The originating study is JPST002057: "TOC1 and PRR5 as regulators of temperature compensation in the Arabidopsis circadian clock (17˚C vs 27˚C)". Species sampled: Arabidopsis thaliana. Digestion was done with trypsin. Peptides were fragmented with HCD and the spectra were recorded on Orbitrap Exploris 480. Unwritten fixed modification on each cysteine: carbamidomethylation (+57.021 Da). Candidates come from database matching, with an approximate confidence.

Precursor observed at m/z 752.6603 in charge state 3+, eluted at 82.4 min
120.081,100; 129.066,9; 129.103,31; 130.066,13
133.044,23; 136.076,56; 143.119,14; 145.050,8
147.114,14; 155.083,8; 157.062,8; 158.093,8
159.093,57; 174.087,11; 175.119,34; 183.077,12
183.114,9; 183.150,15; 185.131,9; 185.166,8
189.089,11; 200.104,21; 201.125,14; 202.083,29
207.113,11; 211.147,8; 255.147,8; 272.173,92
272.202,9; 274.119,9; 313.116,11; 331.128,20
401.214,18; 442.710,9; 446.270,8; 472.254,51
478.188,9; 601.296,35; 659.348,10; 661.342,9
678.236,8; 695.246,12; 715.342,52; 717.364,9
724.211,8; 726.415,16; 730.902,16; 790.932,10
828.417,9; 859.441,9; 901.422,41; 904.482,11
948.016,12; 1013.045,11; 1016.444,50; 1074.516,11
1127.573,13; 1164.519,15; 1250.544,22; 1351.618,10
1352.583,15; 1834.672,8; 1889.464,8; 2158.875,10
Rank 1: NSEFCGPLTSFDWNEAEPR
Confidence: almost certain, 99%
Alternative assignments: nothing close
Modifications: only the fixed ones
Calculated monoisotopic mass: 2254.9589 Da
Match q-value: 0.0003
Protein's organism: Arabidopsis thaliana
Measured neutral mass: 2254.959 Da
Order not shown by the fragments: N1-S2, C5-G6, P7-L8, S10-F11
Ion assignments:
120.08,immonium F
272.17,y2
159.09,immonium W
715.34,y6
472.25,y4
1016.44,y8
901.42,y7
601.30,y5
175.12,y1
202.08,b2
133.04,immonium C(cam)
1250.54,y10
331.13,b3
401.21,y3
695.25,b6
313.12,b3-18
174.09,a2
189.09,internal TS
1351.62,y11
478.19,b4
158.09,y1-17
155.08,internal GP
255.15,y2-17